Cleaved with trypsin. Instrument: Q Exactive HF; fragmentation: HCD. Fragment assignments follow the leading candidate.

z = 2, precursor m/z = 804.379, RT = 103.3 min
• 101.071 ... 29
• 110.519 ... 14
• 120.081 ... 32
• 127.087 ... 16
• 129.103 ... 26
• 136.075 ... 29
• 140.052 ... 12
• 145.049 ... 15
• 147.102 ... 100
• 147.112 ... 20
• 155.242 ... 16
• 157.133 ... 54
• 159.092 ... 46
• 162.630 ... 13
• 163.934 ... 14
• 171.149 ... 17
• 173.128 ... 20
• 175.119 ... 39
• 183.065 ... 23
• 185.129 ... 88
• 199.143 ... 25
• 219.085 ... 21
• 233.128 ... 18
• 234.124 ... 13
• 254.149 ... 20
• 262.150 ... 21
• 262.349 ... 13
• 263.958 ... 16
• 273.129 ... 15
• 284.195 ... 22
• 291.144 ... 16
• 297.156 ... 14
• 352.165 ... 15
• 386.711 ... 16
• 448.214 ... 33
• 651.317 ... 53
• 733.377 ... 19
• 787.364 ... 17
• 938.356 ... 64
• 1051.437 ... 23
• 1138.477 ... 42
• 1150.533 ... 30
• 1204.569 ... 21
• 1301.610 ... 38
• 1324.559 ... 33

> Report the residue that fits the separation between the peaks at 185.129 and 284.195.
The spacing of 99.066 matches valine (V), whose residue mass is 99.068.

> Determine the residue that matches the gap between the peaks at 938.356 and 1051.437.
The gap amounts to 113.081; the matching residue is leucine or isoleucine (L/I) at residue mass 113.084.

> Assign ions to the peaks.
| m/z | ion |
|---|---|
| 157.133 | a2 |
| 159.092 | imm W |
| 175.119 | y1 |
| 185.129 | b2 |
| 262.150 | y2 |
| 284.195 | b3 |
| 448.214 | y4 |
| 938.356 | y9 |
| 1051.437 | y10 |
| 1138.477 | y11 |
| 1324.559 | y12 |

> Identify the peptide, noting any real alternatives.
ALVWSLGC[Carbamidomethyl]TGDGESR [99%]